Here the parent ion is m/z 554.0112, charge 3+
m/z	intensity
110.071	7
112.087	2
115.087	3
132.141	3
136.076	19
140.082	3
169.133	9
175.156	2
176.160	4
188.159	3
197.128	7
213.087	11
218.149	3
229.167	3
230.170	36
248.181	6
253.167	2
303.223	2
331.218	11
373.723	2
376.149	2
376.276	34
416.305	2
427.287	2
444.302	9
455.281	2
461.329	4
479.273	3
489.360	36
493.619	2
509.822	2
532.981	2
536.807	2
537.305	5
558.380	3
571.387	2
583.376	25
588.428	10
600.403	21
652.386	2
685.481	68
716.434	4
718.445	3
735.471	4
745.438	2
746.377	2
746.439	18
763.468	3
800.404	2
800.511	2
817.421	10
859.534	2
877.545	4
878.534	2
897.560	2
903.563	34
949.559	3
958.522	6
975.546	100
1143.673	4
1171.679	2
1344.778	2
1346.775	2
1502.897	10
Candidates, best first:
  (+229.16)-TIRYPDPVIK(+229.16) 99%
PTMs: a TMT 6/10/11-plex tag on the N-terminus and a TMT 6/10/11-plex tag on K10
Formula: C72[13C]8H132N16[15N]2O19
Theoretical neutral mass: 1659.0125 Da
Mass error: -0.5 ppm
Matched intensity: 75%
Protein: Small ribosomal subunit protein eS4, Y isoform 1 (RPS4Y1, P22090)
Taxon: Homo sapiens
Observed mass: 1659.012 Da
Order not shown by the fragments: none
Fragment assignments: immonium R-NH3 (112.087), immonium Y (136.076), internal-PV-CO (169.133), internal-PV (197.128), internal-PD (213.087), tag ion (230.170), a1 (303.223), b1 (331.218), b4-NH3²⁺ (373.723), internal-YPD (376.149), y1 (376.276), a2 (416.305), b2 (444.302), b6-H2O²⁺ (479.273), y2 (489.360), b7²⁺ (536.807), b3-NH3 (583.376), y3 (588.428), b3 (600.403), y4 (685.481), a4 (735.471), b4-NH3 (746.439), b4 (763.468), y5 (800.511), y6 (897.560), b6-NH3 (958.522), b6 (975.546)

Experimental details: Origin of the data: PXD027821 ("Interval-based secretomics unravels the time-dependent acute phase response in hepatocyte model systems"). The sample analysed here came from Homo sapiens. Proteolytic enzyme: trypsin. The instrument was Q Exactive.